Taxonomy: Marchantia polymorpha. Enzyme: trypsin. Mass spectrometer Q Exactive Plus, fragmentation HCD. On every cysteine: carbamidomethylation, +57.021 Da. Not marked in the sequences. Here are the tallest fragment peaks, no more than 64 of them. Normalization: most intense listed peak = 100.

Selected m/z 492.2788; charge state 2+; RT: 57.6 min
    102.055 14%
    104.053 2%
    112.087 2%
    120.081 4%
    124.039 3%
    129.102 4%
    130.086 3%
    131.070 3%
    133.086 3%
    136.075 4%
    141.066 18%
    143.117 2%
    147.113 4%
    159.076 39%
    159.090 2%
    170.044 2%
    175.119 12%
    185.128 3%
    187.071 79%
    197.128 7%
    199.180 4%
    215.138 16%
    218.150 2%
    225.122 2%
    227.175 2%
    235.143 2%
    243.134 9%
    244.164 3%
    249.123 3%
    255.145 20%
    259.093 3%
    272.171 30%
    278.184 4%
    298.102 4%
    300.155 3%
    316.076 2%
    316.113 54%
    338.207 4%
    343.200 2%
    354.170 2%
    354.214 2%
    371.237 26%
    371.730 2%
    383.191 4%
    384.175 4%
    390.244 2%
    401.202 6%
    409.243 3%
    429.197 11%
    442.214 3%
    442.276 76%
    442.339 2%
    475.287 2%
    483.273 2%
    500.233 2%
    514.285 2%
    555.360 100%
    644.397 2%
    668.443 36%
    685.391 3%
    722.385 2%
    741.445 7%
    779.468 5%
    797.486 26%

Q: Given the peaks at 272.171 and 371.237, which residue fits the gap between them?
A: The residue mass of valine (V) is 99.068, which matches the gap of 99.066.

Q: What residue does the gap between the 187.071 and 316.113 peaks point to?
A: The spacing comes out at 129.042. That corresponds to glutamate (E), residue mass 129.043.

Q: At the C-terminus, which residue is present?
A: Arginine (R).

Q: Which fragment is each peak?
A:
y5 555.360
b2 187.071
y4 442.276
b3 316.113
a2 159.076
y6 668.443
y2 272.171
y7 797.486
y3 371.237
y2-NH3 255.145
internal EI-CO 215.138
imm E 102.055
y1 175.119
b4 429.197
internal EI 243.134
internal VP 197.128
a4 401.202
y7-H2O 779.468
internal IL-CO 199.180
y5(2+) 278.184
b3-H2O 298.102
internal EE 259.093
internal LA 185.128
internal IL 227.175
prec-H2O(2+) 483.273
y3-NH3 354.214
internal EI-H2O 225.122
imm R-NH3 112.087
y7-H2O(2+) 390.244

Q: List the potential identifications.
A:
1) GEEILAVPR [0.99]